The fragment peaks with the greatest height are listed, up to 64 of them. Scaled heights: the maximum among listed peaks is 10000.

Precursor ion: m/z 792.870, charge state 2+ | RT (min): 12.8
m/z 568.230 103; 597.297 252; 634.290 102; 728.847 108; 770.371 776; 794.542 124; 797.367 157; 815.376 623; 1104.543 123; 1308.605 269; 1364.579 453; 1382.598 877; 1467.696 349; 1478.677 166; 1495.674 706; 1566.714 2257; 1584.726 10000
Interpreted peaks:
* 597.297 = y13++
* 634.290 = b13++
* 770.371 = y9
* 797.367 = b7-H2O
* 815.376 = b7
* 1308.605 = y14
* 1364.579 = b14-H2O
* 1382.598 = b14
* 1467.696 = a15
* 1478.677 = b15-NH3
* 1495.674 = b15
* 1584.726 = precursor
Match: EFDGKTHPGGPGSDLA
Est. probability: 0.90
Modifications: none; Formula: C68H101N19O25; Theoretical neutral mass: 1583.7216 Da; Matched intensity: 84%; Bonds covered: 6 of 15; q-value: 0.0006; Observed mass: 1583.725 Da; Peptide ends: one end was not made by the enzyme; Order not shown by the fragments: E1-F2, G4-H7, P8-S13

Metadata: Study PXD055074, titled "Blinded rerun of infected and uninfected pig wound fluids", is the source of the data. The sample was obtained from Sus scrofa domesticus. Wound fluid from dressings; 500 µg protein in 6 M urea/RapiGest, 30 kDa filtrate kept as peptidome, C18 spin column cleanup; Evosep One, 15 cm C18, 30 samples/day, timsTOF HT DDA-PASEF. Experimental condition: material: wound fluid from dressing; time: 24 hours post infection (day 1); extract: endogenous peptides (30 kDa filtrate). enzyme=trypsin. The peptides were measured on timsTOF HT.